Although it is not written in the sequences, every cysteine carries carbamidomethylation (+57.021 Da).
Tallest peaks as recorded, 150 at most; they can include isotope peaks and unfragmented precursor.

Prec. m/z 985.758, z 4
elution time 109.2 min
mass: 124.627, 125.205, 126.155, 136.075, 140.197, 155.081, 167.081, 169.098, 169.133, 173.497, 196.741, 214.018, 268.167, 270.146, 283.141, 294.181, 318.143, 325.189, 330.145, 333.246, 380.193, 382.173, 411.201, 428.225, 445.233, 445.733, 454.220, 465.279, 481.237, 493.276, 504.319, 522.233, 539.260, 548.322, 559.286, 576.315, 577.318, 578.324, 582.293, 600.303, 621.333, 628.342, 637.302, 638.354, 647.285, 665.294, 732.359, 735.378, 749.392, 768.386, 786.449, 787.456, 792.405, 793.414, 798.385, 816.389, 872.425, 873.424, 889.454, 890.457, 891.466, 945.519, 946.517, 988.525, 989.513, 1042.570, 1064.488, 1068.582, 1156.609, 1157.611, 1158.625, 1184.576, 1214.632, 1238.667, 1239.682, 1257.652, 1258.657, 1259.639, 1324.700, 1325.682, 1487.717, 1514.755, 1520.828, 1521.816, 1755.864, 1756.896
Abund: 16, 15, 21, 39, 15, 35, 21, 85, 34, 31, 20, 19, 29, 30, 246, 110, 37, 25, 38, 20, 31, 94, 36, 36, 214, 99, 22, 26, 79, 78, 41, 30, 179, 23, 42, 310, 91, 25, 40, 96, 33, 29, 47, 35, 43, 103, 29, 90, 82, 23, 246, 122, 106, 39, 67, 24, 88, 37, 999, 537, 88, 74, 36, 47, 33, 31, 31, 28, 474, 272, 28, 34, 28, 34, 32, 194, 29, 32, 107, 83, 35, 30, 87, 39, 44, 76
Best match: PGQPPVPLPGQQQPVPSYPGYPGSGTVTPAVPPTQFGSR (prob. 0.90)
Modifications: none
Formula: C180H271N47O53
Monoisotopic mass: 3938.9955 Da
Explained intensity: 76%
Bond coverage: 13 of 38
Precursor neutral mass: 3939.003 Da
Ion assignments:
mz,ion
792.405,y7+
889.454,y8+
445.233,y8++
988.525,y9+
1156.609,y11+
1257.652,y12+
155.081,b2+
283.141,b3+
380.193,b4+
576.315,b6+
786.449,b8+
1068.582,b11+
1324.700,b13+
1520.828,b15+
872.425,y8-NH3+
749.392,y15-NH3++
559.286,b6-NH3+
548.322,a6+
169.098,int. PA
268.167,int. LPG
270.146,int. TPA
294.181,int. PPV
318.143,int. YPG
325.189,int. QPV
411.201,int. PGQQ
493.276,int. PLPGQ
504.319,int. PPVPL
539.260,int. PGQQQ
621.333,int. PLPGQQ
665.294,int. PSYPGY
136.075,imm(Y)
445.733,y8++ M+1
577.318,b6+ M+1
578.324,b6+ M+2
787.456,b8+ M+1
793.414,y7+ M+1
873.424,y8-NH3+ M+1
890.457,y8+ M+1
891.466,y8+ M+2
1157.611,y11+ M+1
1258.657,y12+ M+1

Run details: The sample comes from Homo sapiens. Conditions of this sample: strain: HCA2-hTert; material: primary fibroblasts; genotype: ATG5 knockout; treatment: heavy SILAC labeling (13C6 Arg, 13C6 Lys); time: 0 days of labeling; medium: SILAC MEM with 15% dialyzed FBS; setting: confluent quiescent culture. The fragments were produced by HCD.